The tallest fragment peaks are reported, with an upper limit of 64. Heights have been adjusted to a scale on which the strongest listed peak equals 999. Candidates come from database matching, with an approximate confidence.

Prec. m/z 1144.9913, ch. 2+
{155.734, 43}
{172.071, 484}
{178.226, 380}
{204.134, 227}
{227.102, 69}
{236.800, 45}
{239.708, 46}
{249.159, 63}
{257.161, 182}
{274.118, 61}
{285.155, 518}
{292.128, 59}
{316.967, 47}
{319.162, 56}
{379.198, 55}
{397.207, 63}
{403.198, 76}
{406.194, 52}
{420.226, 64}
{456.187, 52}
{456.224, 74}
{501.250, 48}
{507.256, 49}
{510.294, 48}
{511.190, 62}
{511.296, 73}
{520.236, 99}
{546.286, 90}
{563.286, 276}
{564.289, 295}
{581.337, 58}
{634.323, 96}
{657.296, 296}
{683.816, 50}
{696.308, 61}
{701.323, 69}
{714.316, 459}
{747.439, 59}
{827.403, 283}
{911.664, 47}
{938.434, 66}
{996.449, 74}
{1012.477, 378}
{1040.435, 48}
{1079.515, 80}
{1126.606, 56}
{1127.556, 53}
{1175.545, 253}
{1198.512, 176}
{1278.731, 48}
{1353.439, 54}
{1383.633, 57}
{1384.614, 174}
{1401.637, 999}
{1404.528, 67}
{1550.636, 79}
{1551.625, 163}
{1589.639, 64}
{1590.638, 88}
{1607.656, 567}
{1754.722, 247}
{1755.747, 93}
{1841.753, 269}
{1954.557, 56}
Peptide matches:
- GNLYSFGC[+45.9877]PEYGQLGHNSDGK	99%
Chemical formula: C98H141N27O33S2
Calculated monoisotopic mass: 2287.9627 Da
Mass error: +2.4 ppm
Cleavages seen: 16 of 20
Source protein: Protein RCC2 (Rcc2, Q8BK67)
Neutral mass: 2287.968 Da
Residues whose order the peaks leave open: G1-N2, P9-E10, G12-Q13, G20-K21
Ions assigned: y2 = 204.13, y3 = 319.16, y4 = 406.19, y5 = 520.24, y6 = 657.30, y7 = 714.32, y8 = 827.40, y10 = 1012.48, y11 = 1175.55, y13 = 1401.64, y13++ = 701.32, y14 = 1550.64, y15 = 1607.66, y16 = 1754.72, y17 = 1841.75, b2 = 172.07, b3 = 285.16, y7-H2O = 696.31, y9-NH3 = 938.43, y13-H2O = 1383.63, y13-NH3 = 1384.61, y15-H2O = 1589.64, y15-NH3 = 1590.64, a3 = 257.16, int. PE = 227.10, int. SFG-H2O = 274.12, int. SFG = 292.13

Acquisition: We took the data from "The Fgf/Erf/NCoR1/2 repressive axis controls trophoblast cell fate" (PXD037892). Organism: Mus musculus. Experimental condition: strain: TSGFP trophoblast stem cell line; material: trophoblast stem cells; genotype: Tbl1x-3xFlag overexpression; treatment: PD0325901; dose: 3 µM; extract: anti-FLAG co-immunoprecipitation of nuclear extract, on-bead digest; method: Orbitrap Fusion Lumos. Enzyme used for proteolysis: trypsin. Spectra were acquired by HCD fragmentation.